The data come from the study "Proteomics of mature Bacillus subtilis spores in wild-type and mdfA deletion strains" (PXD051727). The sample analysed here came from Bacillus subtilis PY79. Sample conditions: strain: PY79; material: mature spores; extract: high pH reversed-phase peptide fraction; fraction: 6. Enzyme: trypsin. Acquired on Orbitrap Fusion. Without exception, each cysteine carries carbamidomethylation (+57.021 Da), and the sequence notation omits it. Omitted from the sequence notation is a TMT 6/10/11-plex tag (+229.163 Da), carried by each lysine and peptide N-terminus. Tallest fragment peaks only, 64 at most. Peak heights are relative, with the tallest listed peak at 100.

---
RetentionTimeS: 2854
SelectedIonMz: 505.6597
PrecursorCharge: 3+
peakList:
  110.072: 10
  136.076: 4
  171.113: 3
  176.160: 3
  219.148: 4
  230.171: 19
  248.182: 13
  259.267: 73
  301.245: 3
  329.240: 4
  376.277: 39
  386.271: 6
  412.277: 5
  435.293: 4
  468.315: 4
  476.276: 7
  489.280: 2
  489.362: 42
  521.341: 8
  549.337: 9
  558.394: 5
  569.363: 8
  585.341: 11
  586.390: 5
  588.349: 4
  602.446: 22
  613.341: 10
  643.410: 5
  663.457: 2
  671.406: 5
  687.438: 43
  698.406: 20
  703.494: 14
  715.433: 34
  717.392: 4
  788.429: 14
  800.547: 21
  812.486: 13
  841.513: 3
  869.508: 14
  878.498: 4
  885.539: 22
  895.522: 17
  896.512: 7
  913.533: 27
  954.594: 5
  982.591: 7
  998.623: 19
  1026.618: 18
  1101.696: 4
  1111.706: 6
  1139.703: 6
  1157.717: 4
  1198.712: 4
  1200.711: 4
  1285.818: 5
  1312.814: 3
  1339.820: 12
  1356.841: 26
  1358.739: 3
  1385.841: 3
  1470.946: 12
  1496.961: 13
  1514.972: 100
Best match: RVTEPTLLK [firm, 99%]
Modifications: only the fixed ones
Chemical formula: C63[13C]8H125N15[15N]2O18
Calculated monoisotopic mass: 1513.9598 Da
Error: -1.6 ppm
Backbone bonds with an ion: 7 of 8
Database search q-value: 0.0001
From protein: Uncharacterized protein YqgE (yqgE, P54487)
Position in protein: 419-427
Observed mass: 1513.957 Da
Peak identities: 1514.972 is p | 687.438 is a4 | 489.362 is y2 | 376.277 is y1 | 715.433 is b4 | 913.533 is b6 | 885.539 is a6 | 602.446 is y3 | 800.547 is y5 | 698.406 is b4-NH3 | 230.171 is tag ion | 998.623 is a7 | 1026.618 is b7 | 895.522 is b6-H2O | 703.494 is y4 | 812.486 is b5 | 569.363 is b3-NH3 | 896.512 is b6-NH3 | 1111.706 is y8-H2O | 1139.703 is b8 | 386.271 is b1 | 586.390 is b3 | 558.394 is a3 | 468.315 is b2-NH3
Likely co-fragmented peptide: VM(+15.99)HIAEVLNSR, charge 3, m/z 505.28; its peaks: 476.276 is b2 | 489.280 is y4 | 588.349 is y5 | 717.392 is y6 | 788.429 is y7